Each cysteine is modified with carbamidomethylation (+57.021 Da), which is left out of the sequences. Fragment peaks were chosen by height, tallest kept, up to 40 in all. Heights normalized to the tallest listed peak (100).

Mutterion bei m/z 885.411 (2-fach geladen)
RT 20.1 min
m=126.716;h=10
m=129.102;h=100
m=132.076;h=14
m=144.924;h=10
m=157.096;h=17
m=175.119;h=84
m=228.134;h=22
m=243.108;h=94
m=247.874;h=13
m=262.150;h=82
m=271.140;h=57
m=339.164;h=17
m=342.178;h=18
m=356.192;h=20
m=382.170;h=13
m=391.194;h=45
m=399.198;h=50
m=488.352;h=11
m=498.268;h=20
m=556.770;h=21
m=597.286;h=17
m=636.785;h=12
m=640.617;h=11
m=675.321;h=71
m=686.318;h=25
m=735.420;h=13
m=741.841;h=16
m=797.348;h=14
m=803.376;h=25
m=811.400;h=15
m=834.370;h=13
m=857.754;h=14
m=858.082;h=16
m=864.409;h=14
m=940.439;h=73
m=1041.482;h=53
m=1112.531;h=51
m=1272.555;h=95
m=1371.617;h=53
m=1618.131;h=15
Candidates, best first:
1. (carb)-LNQVCATHQHFESR [99%]
Chemical formula: C73H112N26O24S; Explained intensity: 82%; Source protein: Unconventional myosin-Ib (MYO1B, O43795); Position in protein: 479-492; Taxon: Homo sapiens; Measured neutral mass: 1768.807 Da; Order taken from the database: H10-F11
Assignments:
y(1)+ 175.119
y(2)+ 262.150
y(3)+ 391.194
y(5)+ 675.321
y(6)+ 803.376
y(7)+ 940.439
y(8)+ 1041.482
y(9)+ 1112.531
y(9)++ 556.770
y(10)+ 1272.555
y(10)++ 636.785
y(11)+ 1371.617
y(11)++ 686.318
b(1)+ 157.096
b(2)+ 271.140
b(3)+ 399.198
b(4)+ 498.268
y(12)-NH3++ 741.841
b(3)-NH3+ 382.170
a(1)+ 129.102
internal QV 228.134
internal NQ 243.108
internal NQV 342.178

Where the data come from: Species sampled: Homo sapiens. Recorded for this sample: material: lung tissue; clinical group: lung squamous cell carcinoma tumor; method: label-free LC-MS/MS, Q Exactive, basic reversed-phase fractionation; fraction: bRPLC fraction 01. The peptides come from proteins digested with trypsin. Dissociation method: HCD.